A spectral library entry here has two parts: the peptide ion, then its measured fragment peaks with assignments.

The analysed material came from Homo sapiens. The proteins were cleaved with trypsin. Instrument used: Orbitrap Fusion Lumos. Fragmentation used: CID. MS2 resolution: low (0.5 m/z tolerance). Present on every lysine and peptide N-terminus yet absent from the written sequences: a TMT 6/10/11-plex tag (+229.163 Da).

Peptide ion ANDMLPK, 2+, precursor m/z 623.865
230.26 [17]; 248.25 [6]; 301.19 [6] <b1>; 376.12 [14] <y1>; 410.98 [6]; 415.11 [7] <b2>;
473.17 [85] <y2>; 474.07 [14] <y2 13C>; 489.22 [11]; 530.11 [100] <b3>; 531.12 [14] <b3 13C>; 535.76 [5];
545.23 [6]; 546.35 [6]; 562.32 [5]; 563.43 [6]; 575.12 [18]; 581.67 [5];
586.19 [16] <y3>; 587.29 [5] <y3 13C>; 588.32 [6]; 592.75 [8]; 596.18 [8]; 601.98 [9];
602.80 [8]; 607.61 [8]; 608.79 [6]; 610.16 [7]; 610.78 [10]; 611.57 [6];
613.22 [16]; 615.12 [91] <parent-18^2>; 616.69 [5]; 657.25 [6]; 661.11 [28] <b4>; 662.20 [8] <b4 13C>;
668.48 [5]; 673.05 [5]; 687.44 [7]; 698.21 [5]; 699.50 [5]; 702.17 [5];
717.37 [91] <y4>; 718.49 [13] <y4 13C>; 740.38 [9]; 745.28 [8]; 746.27 [13] <a5>; 758.17 [9];
774.26 [42] <b5>; 775.20 [11] <b5 13C>; 778.37 [6]; 832.38 [7] <y5>; 856.54 [7]; 871.27 [5] <b6>;
889.27 [5]; 946.47 [14] <y6>; 1017.34 [9]; 1018.44 [7]; 1088.29 [7]; 1089.35 [22];
1090.40 [16]; 1091.38 [25]; 1092.42 [29]; 1093.44 [8]
How sure: firm

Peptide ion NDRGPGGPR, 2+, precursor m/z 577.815
230.26 [1]; 344.07 [2]; 348.63 [4] <y7^2>; 354.91 [1]; 355.97 [2]; 376.02 [1];
381.91 [1]; 384.03 [4]; 404.02 [2]; 422.04 [16]; 444.99 [1]; 459.03 [19] <b2>;
459.92 [2] <b2 13C>; 473.09 [4]; 480.88 [1]; 483.09 [1]; 489.91 [4]; 490.81 [5];
498.66 [3]; 499.65 [32]; 500.90 [1]; 514.02 [3]; 516.04 [1]; 517.30 [1];
518.12 [8]; 519.00 [1]; 519.73 [1]; 533.91 [2]; 537.82 [1]; 538.70 [2];
540.04 [8] <y6>; 540.97 [2] <y6 13C>; 541.89 [1]; 545.25 [3]; 546.24 [5]; 546.87 [2];
547.73 [21]; 553.12 [1]; 555.01 [1]; 556.58 [4]; 557.22 [2]; 558.09 [2];
560.06 [39]; 561.12 [6]; 568.14 [3]; 569.02 [100] <parent-18^2>; 570.28 [2]; 595.79 [2];
615.15 [2]; 679.16 [2]; 696.22 [10] <y7>; 697.17 [2] <y7 13C>; 979.30 [2]; 980.27 [2];
998.28 [2]
How sure: good

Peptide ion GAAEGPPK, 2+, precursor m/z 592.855
188.41 [3]; 230.34 [25]; 248.24 [9]; 287.10 [10] <b1>; 330.14 [12] <a2>; 358.04 [22] <b2>;
359.01 [4]; 376.13 [23] <y1>; 401.14 [8] <a3>; 429.13 [31] <b3>; 430.37 [3]; 433.15 [6];
452.12 [4]; 466.12 [6]; 473.11 [15] <y2>; 473.99 [4] <y2 13C>; 513.94 [13]; 515.39 [3];
526.26 [7]; 530.19 [20] <a4>; 552.22 [7] <y3-18>; 553.57 [10]; 558.15 [99] <b4>; 559.24 [17] <b4 13C>;
561.21 [5]; 565.25 [6]; 567.53 [3]; 569.57 [4]; 570.23 [53] <y3>; 571.59 [45];
575.07 [9]; 576.98 [5]; 577.94 [4]; 578.76 [4]; 580.23 [5]; 583.94 [55] <parent-18^2>;
586.98 [10]; 615.19 [48] <b5>; 616.15 [8] <b5 13C>; 627.21 [100] <y4>; 628.14 [24] <y4 13C>; 633.08 [9];
701.55 [6]; 702.62 [3]; 707.94 [14]; 712.20 [7] <b6>; 732.78 [5]; 738.02 [13];
739.08 [4]; 756.25 [26] <y5>; 757.32 [4] <y5 13C>; 809.64 [16]; 810.35 [11] <y6-17>; 827.32 [33] <y6>;
828.37 [6] <y6 13C>; 846.28 [3]; 898.35 [9] <y7>; 955.35 [19]; 956.38 [7]; 1009.46 [4];
1026.41 [59]; 1027.62 [78]; 1029.37 [12]; 1030.49 [14]
How sure: firm

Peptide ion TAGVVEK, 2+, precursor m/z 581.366
176.53 [6]; 230.44 [30]; 248.31 [12]; 303.21 [9]; 331.19 [21] <b1>; 376.17 [41] <y1>;
377.13 [10] <y1 13C>; 402.13 [24] <b2>; 459.12 [19] <b3>; 466.22 [7]; 498.38 [21]; 505.20 [27] <y2>;
517.97 [21]; 524.61 [7]; 530.21 [12] <a4>; 531.37 [7]; 532.27 [10]; 545.77 [6];
546.69 [10]; 549.91 [28]; 554.49 [10]; 555.79 [17]; 558.17 [42] <b4>; 559.40 [48];
560.74 [8]; 563.06 [14]; 564.19 [39]; 565.14 [12]; 566.17 [11]; 569.05 [9];
570.36 [14]; 571.64 [26]; 572.32 [92] <parent-18^2>; 574.04 [18]; 575.15 [13]; 604.21 [43] <y3>;
605.20 [15] <y3 13C>; 610.57 [7]; 614.47 [9]; 619.13 [16]; 620.99 [11]; 632.02 [8];
636.42 [8]; 657.25 [30] <b5>; 666.58 [9]; 669.14 [7]; 685.43 [6] <y4-18>; 692.84 [6];
703.19 [8]; 721.95 [12]; 722.85 [7]; 748.03 [8]; 760.35 [34] <y5>; 761.40 [10] <y5 13C>;
786.21 [33] <b6>; 787.34 [8] <b6 13C>; 792.85 [12]; 804.37 [10]; 831.42 [38] <y6>; 832.38 [10] <y6 13C>;
932.39 [23]; 986.41 [11]; 1003.40 [85]; 1004.64 [100]
How sure: firm

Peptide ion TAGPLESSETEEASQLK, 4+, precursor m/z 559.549
248.27 [9]; 278.64 [11]; 288.20 [19]; 309.26 [7] <y3^2>; 335.22 [20]; 376.19 [100] <y1>;
377.22 [11] <y1 13C>; 399.87 [37] <b6^2>; 434.32 [7]; 443.27 [23]; 459.10 [16] <b3>; 460.10 [10];
468.63 [12]; 477.58 [17]; 489.22 [46] <y2>; 490.17 [10] <y2 13C>; 505.27 [11]; 511.33 [11];
515.16 [25]; 517.31 [18]; 528.19 [16]; 529.17 [9]; 531.17 [36]; 534.18 [18];
537.83 [10]; 540.08 [10]; 541.13 [15]; 542.21 [33] <b9-18^2>; 543.29 [16]; 544.17 [9];
546.26 [30]; 548.95 [11]; 550.54 [67]; 568.04 [8] <y8^2>; 571.14 [14]; 577.15 [21];
583.02 [9]; 601.85 [16] <b10^2>; 608.80 [13]; 614.63 [43]; 620.65 [40]; 632.32 [26] <y9^2>;
657.07 [8]; 662.89 [10]; 666.65 [9]; 669.29 [17] <b5>; 675.80 [22] <y10^2>; 693.48 [15];
710.37 [9]; 719.45 [44] <y11^2>; 722.03 [10]; 730.68 [8] <b12^2>; 757.39 [20] <y5-18 or b13-18^2>; 760.18 [9];
766.47 [27] <b13^2>; 775.01 [8] <y12-18^2>; 783.97 [21] <y12^2>; 798.27 [9] <b6>; 800.88 [13]; 830.22 [24];
831.21 [11]; 864.74 [13]; 870.24 [9]; 873.94 [19] <b15^2>
How sure: firm